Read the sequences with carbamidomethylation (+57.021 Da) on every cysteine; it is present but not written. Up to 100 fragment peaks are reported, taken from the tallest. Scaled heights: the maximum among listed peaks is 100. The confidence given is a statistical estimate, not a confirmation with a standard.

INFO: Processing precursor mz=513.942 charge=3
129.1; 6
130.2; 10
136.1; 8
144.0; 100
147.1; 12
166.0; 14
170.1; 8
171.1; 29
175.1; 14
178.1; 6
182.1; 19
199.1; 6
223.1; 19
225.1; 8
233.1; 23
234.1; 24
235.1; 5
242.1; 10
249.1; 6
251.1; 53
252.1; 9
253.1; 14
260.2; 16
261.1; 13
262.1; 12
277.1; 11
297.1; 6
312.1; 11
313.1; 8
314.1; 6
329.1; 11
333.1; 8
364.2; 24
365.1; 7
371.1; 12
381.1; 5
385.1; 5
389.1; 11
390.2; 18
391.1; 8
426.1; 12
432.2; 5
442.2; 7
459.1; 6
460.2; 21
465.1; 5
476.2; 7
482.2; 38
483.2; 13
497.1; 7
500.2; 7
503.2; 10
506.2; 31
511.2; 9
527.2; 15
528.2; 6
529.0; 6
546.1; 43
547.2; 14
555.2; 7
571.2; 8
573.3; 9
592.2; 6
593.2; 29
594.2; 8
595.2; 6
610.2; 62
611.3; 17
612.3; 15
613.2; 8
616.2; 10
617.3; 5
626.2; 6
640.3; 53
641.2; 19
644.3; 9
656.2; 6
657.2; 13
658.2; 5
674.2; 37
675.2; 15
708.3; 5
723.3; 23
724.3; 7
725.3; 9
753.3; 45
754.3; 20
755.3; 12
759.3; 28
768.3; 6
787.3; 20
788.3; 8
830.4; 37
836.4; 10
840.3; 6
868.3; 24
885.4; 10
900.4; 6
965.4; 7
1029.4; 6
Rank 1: LHLFELLQSM[Oxidation]HR - very high, 99%
Mods: oxidation on M10 | Intensity explained: 32% | Protein match: Methyltransferase type 11 (Tery_2390, Q112G6) | Location: 291-302 | Neutral mass: 1538.804 Da
Fragment ions: 175.1 -> y1 | 223.1 -> a2 | 251.1 -> b2 | 312.1 -> y2 | 364.2 -> b3 | 365.1 -> b3 isotope | 459.1 -> y3 | 506.2 -> y8-H2O 2+ | 511.2 -> b4 | 546.1 -> y4 | 547.2 -> y4 isotope | 640.3 -> b5 | 641.2 -> b5 isotope | 656.2 -> y5-H2O | 657.2 -> y5-NH3 | 658.2 -> y5-NH3 isotope | 674.2 -> y5 | 675.2 -> y5 isotope | 753.3 -> b6 | 754.3 -> b6 isotope | 787.3 -> y6 | 788.3 -> y6 isotope | 900.4 -> y7 | 1029.4 -> y8

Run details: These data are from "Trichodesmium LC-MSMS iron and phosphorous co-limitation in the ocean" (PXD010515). The specimen is from Trichodesmium erythraeum IMS101. Sample details: strain: IMS101. Digestion: trypsin. The measurements were made on Orbitrap Fusion. Expect fragment mass errors of up to 0.5 m/z.